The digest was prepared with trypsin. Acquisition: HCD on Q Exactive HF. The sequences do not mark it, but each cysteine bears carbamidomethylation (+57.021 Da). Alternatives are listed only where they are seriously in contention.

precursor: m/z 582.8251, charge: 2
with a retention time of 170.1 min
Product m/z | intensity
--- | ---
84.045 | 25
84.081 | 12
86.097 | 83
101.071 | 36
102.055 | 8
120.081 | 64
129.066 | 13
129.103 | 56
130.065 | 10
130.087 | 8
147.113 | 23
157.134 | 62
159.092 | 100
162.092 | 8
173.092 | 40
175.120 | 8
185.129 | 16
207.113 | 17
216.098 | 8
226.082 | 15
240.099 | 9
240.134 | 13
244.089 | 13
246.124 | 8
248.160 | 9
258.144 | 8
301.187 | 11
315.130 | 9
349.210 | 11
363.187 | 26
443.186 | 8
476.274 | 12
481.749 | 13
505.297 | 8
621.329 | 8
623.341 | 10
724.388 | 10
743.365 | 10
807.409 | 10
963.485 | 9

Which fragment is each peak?
147.113 y1 +K
363.187 y3 +SE
476.274 y4 +L
623.341 y5 +F
724.388 y6 +T
185.129 b2 +AL
129.103 y1-18
130.087 y1-17
258.144 y2-18
963.485 y8-17
481.749 y8-18^2
157.134 a2
84.045 immonium E-18
84.081 immonium K-17
86.097 immonium L/I
101.071 immonium Q
102.055 immonium E
120.081 immonium F

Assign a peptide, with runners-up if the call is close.
ALQQTFLSEK [99%]

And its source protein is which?
Plectin (PYGM, A0ABI7VTX6), residues 2876 to 2885.